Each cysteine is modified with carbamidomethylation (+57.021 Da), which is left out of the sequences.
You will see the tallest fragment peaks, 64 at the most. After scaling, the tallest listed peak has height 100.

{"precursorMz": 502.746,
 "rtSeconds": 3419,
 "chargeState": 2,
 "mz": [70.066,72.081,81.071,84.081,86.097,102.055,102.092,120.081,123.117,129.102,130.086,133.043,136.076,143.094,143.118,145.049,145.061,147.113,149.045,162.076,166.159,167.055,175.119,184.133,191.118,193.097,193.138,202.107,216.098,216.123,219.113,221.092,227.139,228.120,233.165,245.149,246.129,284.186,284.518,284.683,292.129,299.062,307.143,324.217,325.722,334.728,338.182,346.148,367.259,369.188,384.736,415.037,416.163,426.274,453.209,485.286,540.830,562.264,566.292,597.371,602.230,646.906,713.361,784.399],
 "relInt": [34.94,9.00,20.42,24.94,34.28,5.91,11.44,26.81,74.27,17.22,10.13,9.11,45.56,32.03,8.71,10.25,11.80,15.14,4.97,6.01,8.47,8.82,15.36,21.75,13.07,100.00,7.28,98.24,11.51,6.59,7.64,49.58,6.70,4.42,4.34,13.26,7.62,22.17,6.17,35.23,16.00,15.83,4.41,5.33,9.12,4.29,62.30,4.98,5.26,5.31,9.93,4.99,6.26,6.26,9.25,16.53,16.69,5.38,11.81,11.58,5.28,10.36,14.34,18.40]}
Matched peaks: y1 +R at 175.119; y2 +Y at 338.182; y3 +D at 453.209; y4 +I at 566.292; y5 +F at 713.361; y6 +A at 784.399; b2 +GY at 221.092; b3 +A at 292.129; a2 at 193.097; imm(L/I) at 86.097; imm(F) at 120.081; imm(Y) at 136.076
Call: GYAFIDYR
ID confidence: 99%
PTMs: none
Theoretical neutral mass: 1003.4763 Da
Matched intensity: 35%
Backbone bonds with an ion: 6 of 7
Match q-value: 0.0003
Source protein: Uncharacterized protein (Esi_0134_0019, D7FJI2)
Organism: Ectocarpus siliculosus
Precursor neutral mass: 1003.477 Da

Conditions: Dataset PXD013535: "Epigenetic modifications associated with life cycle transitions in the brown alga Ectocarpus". The sample derives from Ectocarpus siliculosus. The sample: strain: Ec32; material: histones from isolated nuclei; extract: acid-extracted histones, SDS-PAGE gel band, protease digest. Peptides were generated by digestion with trypsin. Acquisition details: instrument Q Exactive HF-X, fragmentation HCD.